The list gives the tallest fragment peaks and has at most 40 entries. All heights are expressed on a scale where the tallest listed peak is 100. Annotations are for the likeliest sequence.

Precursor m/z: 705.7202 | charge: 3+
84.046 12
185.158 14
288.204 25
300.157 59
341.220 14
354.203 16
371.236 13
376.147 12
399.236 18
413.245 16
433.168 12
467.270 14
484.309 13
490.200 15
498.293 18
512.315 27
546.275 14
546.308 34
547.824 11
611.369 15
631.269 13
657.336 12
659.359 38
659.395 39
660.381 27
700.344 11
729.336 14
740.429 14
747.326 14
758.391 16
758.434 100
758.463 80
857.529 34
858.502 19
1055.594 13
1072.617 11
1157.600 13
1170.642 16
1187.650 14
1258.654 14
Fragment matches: {"Imm-E-18": 84.05, "y2": 288.20, "b3": 300.16, "y3-18": 399.24, "b4": 413.25, "int PYDN": 490.20, "b5": 512.32, "b6": 611.37, "y5": 659.36, "y6-18": 740.43, "y6": 758.43, "y7": 857.53, "y9-17": 1055.59, "y9": 1072.62, "b11": 1157.60, "y10": 1187.65, "b12": 1258.65}
Sequences that fit:
#1 LGELVVGPYDNTVVLEELR (secure, 99%)
Matched intensity: 49%; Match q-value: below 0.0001

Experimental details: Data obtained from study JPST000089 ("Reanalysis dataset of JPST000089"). Sample source (organism): Homo sapiens. Experimental condition: strain: TIG-120; material: dermal fibroblast cells. The digestion used trypsin. The data come from TripleTOF 5600.